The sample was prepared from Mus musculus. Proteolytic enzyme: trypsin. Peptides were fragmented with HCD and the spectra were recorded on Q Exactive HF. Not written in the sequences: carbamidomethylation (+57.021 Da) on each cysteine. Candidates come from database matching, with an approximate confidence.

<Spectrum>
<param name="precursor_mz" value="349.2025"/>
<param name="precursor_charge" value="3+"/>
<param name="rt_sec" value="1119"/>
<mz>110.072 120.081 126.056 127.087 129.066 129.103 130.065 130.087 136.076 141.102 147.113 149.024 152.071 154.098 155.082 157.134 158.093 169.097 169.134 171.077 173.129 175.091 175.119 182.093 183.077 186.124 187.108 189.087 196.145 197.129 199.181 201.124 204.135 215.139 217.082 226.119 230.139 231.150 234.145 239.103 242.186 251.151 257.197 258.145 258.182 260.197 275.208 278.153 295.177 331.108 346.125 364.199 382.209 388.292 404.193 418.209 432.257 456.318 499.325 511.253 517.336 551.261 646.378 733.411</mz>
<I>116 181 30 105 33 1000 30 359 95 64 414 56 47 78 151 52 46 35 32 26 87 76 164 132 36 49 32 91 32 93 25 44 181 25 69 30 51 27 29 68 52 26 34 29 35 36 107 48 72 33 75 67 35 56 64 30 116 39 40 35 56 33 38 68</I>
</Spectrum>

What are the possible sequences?
QALSEEIKK (firm)

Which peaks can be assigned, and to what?
129.103 -> y1-18; 130.087 -> y1-17; 147.113 -> y1; 182.093 -> b2-18; 183.077 -> b2-17; 257.197 -> y2-18; 258.182 -> y2-17; 275.208 -> y2; 295.177 -> b3-18; 346.125 -> int SEE; 382.209 -> b4-18; 388.292 -> y3; 499.325 -> y4-18; 511.253 -> b5-18; 517.336 -> y4; 646.378 -> y5; 733.411 -> y6

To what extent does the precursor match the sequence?
The mass error is +4.0 ppm, as the calculated m/z is 349.2011.

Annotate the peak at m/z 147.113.
m/z 147.113 is identified as y1, representing the last residue (K), charge 1+.